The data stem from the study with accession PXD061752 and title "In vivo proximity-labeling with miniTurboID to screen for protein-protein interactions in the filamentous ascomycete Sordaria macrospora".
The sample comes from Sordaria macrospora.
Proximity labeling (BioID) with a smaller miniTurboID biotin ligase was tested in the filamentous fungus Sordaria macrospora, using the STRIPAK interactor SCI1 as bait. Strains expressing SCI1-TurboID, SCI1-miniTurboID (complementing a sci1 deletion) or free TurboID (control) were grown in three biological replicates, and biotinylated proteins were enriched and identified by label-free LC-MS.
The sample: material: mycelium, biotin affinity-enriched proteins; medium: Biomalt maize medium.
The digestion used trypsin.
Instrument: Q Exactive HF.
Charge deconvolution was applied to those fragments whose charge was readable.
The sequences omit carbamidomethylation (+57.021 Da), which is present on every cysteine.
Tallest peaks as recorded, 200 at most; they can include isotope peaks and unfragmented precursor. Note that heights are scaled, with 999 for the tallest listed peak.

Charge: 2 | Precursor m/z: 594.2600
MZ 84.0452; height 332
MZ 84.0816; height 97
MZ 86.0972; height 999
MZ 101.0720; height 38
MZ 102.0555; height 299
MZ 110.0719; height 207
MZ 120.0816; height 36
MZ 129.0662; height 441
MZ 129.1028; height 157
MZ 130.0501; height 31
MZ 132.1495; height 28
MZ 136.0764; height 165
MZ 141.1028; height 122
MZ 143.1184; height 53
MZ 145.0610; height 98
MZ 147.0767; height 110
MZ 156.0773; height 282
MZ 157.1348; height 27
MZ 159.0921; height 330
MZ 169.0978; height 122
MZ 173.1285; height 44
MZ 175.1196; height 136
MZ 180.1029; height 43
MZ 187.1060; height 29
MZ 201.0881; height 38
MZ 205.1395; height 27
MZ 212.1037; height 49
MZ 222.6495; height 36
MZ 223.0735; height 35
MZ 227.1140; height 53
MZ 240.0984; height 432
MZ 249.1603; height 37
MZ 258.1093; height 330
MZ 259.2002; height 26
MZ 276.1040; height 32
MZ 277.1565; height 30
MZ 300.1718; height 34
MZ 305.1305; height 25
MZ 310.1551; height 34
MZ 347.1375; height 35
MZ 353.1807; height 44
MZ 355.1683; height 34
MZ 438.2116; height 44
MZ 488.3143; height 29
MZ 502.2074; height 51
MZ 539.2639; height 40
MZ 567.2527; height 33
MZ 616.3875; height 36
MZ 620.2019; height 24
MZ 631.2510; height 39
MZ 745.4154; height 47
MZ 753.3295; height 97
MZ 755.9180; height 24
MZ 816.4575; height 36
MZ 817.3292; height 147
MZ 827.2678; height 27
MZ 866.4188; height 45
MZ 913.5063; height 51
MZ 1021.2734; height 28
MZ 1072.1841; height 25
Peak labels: 84.0452 = imm. E-H2O | 86.0972 = imm. L/I | 101.0720 = imm. Q | 102.0555 = a1 | 110.0719 = imm. H | 156.0773 = y1 | 159.0921 = imm. W | 227.1140 = y2 | 240.0984 = b2-H2O | 258.1093 = b2 | 276.1040 = internal M[Oxidation]Q | 300.1718 = internal IW | 347.1375 = internal M[Oxidation]QA | 353.1807 = b3-H2O | 355.1683 = y3 | 438.2116 = y4-CH4SO | 502.2074 = y4 | 539.2639 = b4-H2O | 567.2527 = y5-CH4SO | 631.2510 = y5 | 753.3295 = y6-CH4SO | 817.3292 = y6 | 866.4188 = y7-CH4SO
ID: EQIWEM[Oxidation]QAH (confidence 0.99)
PTMs: oxidation on M6 | Calculated monoisotopic mass: 1186.5077 Da | Precursor error: -1.9 ppm | Intensity explained: 62% | Species: Sordaria macrospora | Neutral mass: 1186.505 Da | Cleavage: one end was not made by the enzyme | Order not shown by the fragments: E1-Q2